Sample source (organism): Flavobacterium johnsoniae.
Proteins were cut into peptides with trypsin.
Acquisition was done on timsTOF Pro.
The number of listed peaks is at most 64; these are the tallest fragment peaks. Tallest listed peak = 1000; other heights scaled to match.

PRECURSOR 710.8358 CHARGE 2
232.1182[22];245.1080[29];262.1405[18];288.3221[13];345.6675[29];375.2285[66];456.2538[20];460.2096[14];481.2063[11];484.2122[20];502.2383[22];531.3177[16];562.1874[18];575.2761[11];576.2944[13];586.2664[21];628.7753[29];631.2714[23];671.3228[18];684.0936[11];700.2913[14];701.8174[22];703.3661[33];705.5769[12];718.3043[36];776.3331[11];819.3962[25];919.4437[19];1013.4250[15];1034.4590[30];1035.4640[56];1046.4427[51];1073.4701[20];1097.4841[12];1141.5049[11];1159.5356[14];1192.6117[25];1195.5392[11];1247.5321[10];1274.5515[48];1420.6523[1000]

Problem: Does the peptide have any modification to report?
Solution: Yes. On the peptide: cyclisation to pyroglutamate on the N-terminus.

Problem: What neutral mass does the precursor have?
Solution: The calculation (m/z − 1.00728) × 2 returns 1419.657 Da.

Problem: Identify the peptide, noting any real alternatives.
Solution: [Gln->pyro-Glu]-QFKDTDGDGVIDK
Match probability: 99%

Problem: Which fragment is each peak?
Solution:
262.1405 → y_2
375.2285 → y_3
531.3177 → y_5
703.3661 → y_7
919.4437 → y_9
1034.4590 → y_10
502.2383 → b_4
718.3043 → b_6
1046.4427 → b_10
1159.5356 → b_11
1274.5515 → b_12
484.2122 → b_4-H2O
700.2913 → b_6-H2O
1141.5049 → b_11-H2O
628.7753 → b_12-H2O 2+
701.8174 → p-H2O 2+
460.2096 → int KDTD

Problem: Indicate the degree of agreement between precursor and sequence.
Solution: Expected m/z 710.8332; deviation +3.7 ppm.

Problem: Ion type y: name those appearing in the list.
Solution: y2, y3, y5, y7, y9 and y10.

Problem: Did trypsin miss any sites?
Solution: 1 skipped, after K3.

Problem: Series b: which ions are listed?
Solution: b4, b6, b10, b11 and b12.